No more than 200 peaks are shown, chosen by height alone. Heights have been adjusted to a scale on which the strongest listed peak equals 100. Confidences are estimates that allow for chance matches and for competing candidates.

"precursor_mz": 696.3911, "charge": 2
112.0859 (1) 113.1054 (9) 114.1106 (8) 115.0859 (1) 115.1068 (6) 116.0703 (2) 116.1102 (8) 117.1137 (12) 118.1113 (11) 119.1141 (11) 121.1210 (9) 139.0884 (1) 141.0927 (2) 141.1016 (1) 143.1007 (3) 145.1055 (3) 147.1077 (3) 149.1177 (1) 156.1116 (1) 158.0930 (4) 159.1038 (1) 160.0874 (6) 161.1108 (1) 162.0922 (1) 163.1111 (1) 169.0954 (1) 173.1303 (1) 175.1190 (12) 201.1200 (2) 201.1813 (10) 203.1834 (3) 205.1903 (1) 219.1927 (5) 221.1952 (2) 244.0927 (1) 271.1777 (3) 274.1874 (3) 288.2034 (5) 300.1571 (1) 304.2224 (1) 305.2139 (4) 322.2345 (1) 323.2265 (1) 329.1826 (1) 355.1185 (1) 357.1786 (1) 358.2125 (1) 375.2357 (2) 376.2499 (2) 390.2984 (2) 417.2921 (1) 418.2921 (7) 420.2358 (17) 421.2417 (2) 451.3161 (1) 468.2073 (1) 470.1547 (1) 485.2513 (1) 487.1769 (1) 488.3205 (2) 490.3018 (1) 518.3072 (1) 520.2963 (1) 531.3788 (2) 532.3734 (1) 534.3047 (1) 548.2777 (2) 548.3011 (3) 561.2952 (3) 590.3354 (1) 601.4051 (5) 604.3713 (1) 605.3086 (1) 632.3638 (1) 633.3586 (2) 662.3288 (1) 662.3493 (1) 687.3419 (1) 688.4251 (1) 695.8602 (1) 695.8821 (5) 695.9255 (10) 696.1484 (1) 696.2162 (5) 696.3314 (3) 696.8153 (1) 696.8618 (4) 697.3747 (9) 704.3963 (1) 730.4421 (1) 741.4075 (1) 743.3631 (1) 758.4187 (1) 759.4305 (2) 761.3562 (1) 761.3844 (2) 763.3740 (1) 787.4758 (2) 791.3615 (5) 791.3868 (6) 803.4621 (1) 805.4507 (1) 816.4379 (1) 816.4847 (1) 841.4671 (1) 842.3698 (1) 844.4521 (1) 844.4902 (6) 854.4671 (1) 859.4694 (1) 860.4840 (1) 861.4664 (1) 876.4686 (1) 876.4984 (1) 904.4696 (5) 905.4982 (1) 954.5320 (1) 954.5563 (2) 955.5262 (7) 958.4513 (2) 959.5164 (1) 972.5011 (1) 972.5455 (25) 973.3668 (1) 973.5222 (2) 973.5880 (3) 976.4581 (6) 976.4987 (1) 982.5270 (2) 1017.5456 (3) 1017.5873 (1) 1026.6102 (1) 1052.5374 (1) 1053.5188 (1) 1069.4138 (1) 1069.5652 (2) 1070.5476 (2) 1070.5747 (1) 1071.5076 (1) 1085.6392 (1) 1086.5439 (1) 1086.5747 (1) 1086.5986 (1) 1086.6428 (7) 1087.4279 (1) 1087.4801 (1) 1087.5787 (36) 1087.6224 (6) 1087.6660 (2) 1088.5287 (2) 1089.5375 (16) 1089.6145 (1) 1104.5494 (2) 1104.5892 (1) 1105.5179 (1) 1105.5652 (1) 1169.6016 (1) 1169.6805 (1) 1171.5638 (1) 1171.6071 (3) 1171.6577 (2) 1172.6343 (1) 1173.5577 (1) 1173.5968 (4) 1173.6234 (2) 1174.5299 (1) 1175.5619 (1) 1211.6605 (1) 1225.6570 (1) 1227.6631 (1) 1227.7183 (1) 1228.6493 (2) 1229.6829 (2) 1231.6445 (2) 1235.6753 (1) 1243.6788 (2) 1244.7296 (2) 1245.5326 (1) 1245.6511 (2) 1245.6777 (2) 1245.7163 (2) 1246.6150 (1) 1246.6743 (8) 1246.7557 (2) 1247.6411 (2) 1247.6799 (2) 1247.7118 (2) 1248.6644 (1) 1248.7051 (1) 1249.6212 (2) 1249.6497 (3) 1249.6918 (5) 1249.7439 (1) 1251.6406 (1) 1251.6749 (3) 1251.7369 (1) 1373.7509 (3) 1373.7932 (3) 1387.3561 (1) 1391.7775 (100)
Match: [iTRAQ8plex]-DQGGELLSLR
Confidence: 99%
Chemical formula: C52[13C]7H102N17[15N]O20; Monoisotopic mass: 1390.7723 Da; Error: -3.3 ppm; Residues the ladder does not order: none
Fragment matches:
- y1, 175.1190
- y2, 288.2034
- y3, 375.2357
- y4, 488.3205
- y5, 601.4051
- y6, 730.4421
- y7, 787.4758
- y8, 844.4902
- y9, 972.5455
- b1, 420.2358
- b2, 548.3011
- b4, 662.3493
- b5, 791.3868
- b6, 904.4696
- b7, 1017.5456
- b8, 1104.5892
- y1-NH3, 158.0930
- y2-NH3, 271.1777
- y3-NH3, 358.2125
- y9-H2O, 954.5320
- y9-NH3, 955.5262
- b8-H2O, 1086.5747
- a6, 876.4686
- precursor, 1391.7775
- int GGE, 244.0927
- int GEL, 300.1571
- int GGEL, 357.1786
- imm. R-NH3, 112.0859
- whole tag, 305.2139
- reporter ion, 113.1054
- reporter ion, 114.1106
- reporter ion, 115.1068
- reporter ion, 116.1102
- reporter ion, 117.1137
- reporter ion, 118.1113
- reporter ion, 119.1141
- reporter ion, 121.1210
- b1 M+1, 421.2417

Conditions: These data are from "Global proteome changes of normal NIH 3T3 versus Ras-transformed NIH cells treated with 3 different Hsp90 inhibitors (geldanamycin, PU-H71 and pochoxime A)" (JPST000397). The sample was sourced from Mus musculus. The sample: material: cultured fibroblast cells; time: 24 h treatment; medium: DMEM with 10% fetal bovine serum; mixed in run: normal NIH-3T3 and Ras-transformed NIH-3T3 cells treated with vehicle (DMSO), geldanamycin, PU-H71 or pochoxime A. The proteins had been digested by trypsin. Acquisition was done on TripleTOF 5600.